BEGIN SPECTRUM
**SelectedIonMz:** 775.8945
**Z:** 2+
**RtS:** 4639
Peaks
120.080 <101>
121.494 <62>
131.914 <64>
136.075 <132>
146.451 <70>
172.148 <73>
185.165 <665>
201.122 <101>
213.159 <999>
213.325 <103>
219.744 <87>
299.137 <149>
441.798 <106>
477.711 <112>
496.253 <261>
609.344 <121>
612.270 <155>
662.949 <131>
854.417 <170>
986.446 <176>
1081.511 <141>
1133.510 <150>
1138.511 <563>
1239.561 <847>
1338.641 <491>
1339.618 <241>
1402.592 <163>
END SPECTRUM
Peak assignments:
F immonium	120.080
a2	185.165
internal-VT	201.122
b2	213.159
y4	496.253
y5	609.344
y9	1081.511
y10	1138.511
y11	1239.561
y12	1338.641
Ranked matches:
1. IVVTGNNEDISFSR: 0.90
Monoisotopic mass: 1549.7736 Da | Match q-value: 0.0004 | Source protein: Mitochondrial fission factor (Mff, Q6PCP5) | Taxon: Mus musculus | Precursor neutral mass: 1549.774 Da | Residues the ladder does not order: I1-V2, N6-D9, S11-R14

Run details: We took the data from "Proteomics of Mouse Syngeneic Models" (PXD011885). The sample material stems from Mus musculus. Ten commonly used mouse syngeneic tumor models were characterised by proteomics, alongside genomics and transcriptomics, to compare them with human tumors for immuno-oncology model selection. Cells grown in vitro and tumors grown in immunocompetent strain-matched mice were split into membrane-enriched and soluble fractions. These runs are membrane fractions, one per model. Sample details: strain: CT26; tumor type: colorectal cancer; extract: membrane-enriched fraction. The proteins had been digested by trypsin. MS instrument: Q Exactive | fragmentation: HCD.